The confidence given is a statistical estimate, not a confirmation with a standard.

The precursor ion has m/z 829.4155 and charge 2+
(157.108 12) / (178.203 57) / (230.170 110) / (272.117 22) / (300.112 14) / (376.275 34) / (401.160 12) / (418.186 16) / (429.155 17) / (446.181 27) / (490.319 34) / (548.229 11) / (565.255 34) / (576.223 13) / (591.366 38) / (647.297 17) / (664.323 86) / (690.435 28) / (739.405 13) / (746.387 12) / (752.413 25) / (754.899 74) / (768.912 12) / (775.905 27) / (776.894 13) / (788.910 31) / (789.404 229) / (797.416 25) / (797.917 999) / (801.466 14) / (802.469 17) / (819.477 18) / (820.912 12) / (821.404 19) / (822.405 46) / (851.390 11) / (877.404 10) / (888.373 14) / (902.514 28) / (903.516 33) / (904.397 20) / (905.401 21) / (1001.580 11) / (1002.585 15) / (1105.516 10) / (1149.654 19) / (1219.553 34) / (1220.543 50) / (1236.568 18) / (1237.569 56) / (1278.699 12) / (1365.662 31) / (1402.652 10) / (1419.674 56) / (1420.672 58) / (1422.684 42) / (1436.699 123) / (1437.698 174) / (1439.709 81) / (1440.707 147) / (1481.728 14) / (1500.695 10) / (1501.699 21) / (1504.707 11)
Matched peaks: y1 at 376.275; y2 at 490.319; y3 at 591.366; y4 at 690.435; y5 at 819.477; b3 at 446.181; y5-H2O at 801.466; y6-CH4SO at 902.514; y7-CH4SO at 1001.580; b2-NH3 at 300.112; b3-NH3 at 429.155; b4-NH3 at 576.223; b7-CH4SO at 904.397; a3 at 418.186; precursor-CH4SO++ at 797.416; tag ion at 230.170; b7-CH4SO 13C at 905.401
Sequence: RC(cam)EFVM(ox)EVTNK(tmt), 90%
Modifications: carbamidomethylation on C2, oxidation on M6 and a TMT 6/10/11-plex tag on K11; Theoretical neutral mass: 1656.8167 Da; Cleavages seen: 6 of 10; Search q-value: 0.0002; Source protein: UTP--glucose-1-phosphate uridylyltransferase (Ugp2, Q91ZJ5); Residues: 275-285; Measured neutral mass: 1656.816 Da

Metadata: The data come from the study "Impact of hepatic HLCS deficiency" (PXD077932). Organism of origin: Mus musculus. Liver lysed in 8 M urea/TEAB, digested with LysC and trypsin, TMT 10-plex labelled, basic pH reverse-phase fractionation into 24 fractions, each run 2 h on Easy nLC 1200 with Orbitrap Fusion Lumos, HCD MS2. Experimental condition: run type: fraction series; material: liver; genotype: Hlcs floxed; time: 24 h fasted; tmt mix: eGFP-injected control and iCre-injected Hlcs liver knockout; fraction: 24. The enzyme used for digestion was trypsin. Fragmentation was carried out by HCD, with Orbitrap Fusion Lumos as the instrument.